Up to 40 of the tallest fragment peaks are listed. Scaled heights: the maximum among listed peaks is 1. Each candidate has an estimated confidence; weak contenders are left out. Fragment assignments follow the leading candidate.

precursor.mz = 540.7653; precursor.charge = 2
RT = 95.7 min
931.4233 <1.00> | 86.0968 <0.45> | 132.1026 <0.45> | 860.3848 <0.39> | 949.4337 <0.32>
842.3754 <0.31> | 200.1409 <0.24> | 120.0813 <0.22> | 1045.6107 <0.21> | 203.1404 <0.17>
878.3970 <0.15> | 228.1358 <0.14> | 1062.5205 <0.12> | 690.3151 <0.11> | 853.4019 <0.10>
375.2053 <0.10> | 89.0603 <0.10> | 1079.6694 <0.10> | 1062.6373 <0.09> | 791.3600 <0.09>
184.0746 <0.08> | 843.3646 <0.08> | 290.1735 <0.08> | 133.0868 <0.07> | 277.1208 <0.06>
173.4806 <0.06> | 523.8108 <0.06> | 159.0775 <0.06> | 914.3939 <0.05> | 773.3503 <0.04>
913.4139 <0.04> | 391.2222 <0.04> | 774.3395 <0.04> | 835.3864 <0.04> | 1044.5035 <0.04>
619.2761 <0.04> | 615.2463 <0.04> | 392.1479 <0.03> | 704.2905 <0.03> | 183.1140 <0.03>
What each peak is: 132.1026 (y1 +L), 203.1404 (y2 +A), 290.1735 (y3 +S), 391.2222 (y4 +T), 853.4019 (y8), 228.1358 (b2 +NL), 375.2053 (b3 +F), 619.2761 (b5 +ED), 690.3151 (b6 +A), 791.3600 (b7 +T), 878.3970 (b8 +S), 949.4337 (b9 +A), 835.3864 (y8-H2O), 773.3503 (b7-H2O), 774.3395 (b7-NH3), 860.3848 (b8-H2O), 931.4233 (b9-H2O), 200.1409 (a2), 159.0775 (int SA), 277.1208 (int FE), 392.1479 (int FED), 86.0968 (imm(L/I)), 120.0813 (imm(F))
Plausible peptides:
1. NLFEDATSAL (confidence 0.99)
PTMs: none
Theoretical neutral mass: 1079.5135 Da
Precursor error: +2.4 ppm
Matched intensity: 74%
Bond coverage: 7 of 9
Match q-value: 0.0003
Protein match: UV excision repair protein RAD23 homolog B (RAD23B, P54727)
Protein's organism: Homo sapiens

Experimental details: organism=Homo sapiens. Sample conditions: run type: fraction series; strain: SK-N-MC expressing HLA-A*02:01; material: cells; health: Ewing sarcoma; treatment: untreated; extract: HLA class I peptides (bb7.2 immunoprecipitation); fraction: 1. No protease digestion was performed before the peptides were measured. The data come from Orbitrap Fusion.